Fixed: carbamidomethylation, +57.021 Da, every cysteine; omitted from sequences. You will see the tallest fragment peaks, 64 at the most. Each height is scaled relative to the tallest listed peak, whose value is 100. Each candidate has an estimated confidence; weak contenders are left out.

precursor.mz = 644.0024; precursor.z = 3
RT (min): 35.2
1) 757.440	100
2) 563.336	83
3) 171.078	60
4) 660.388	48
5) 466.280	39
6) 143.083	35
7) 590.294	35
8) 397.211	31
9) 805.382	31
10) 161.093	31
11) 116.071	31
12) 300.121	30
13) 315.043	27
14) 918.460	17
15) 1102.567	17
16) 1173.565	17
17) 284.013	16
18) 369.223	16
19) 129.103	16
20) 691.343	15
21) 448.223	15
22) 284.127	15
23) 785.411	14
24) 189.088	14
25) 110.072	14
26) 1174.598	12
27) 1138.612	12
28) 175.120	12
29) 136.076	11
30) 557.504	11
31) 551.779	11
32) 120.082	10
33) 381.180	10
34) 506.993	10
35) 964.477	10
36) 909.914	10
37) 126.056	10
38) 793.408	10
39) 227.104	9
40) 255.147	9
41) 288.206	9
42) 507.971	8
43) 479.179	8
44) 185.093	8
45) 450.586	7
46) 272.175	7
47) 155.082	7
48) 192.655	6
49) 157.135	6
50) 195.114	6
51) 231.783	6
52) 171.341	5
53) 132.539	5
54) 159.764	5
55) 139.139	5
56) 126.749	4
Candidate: STEATFRPGPEPPPPPPR
How sure: 0.90
Mods: none
Chemical formula: C87H132N24O26
Error: +5.6 ppm
Explained intensity: 49%
From protein: Sesquipedalian-1 (PHETA1, Q8N4B1)
Residues: 192-209
What each peak is: {"imm. F": 120.082, "int. PG": 155.082, "a2": 161.093, "b2-H2O": 171.078, "y1": 175.120, "b2": 189.088, "int. PP": 195.114, "int. PE": 227.104, "y2-NH3": 255.147, "y2": 272.175, "int. GPE": 284.127, "b3-H2O": 300.121, "int. PGPE": 381.180, "y4": 466.280, "y5": 563.336, "y6": 660.388, "y7": 757.440, "b11": 1173.565}

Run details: organism=Homo sapiens. Fragmentation was done with HCD.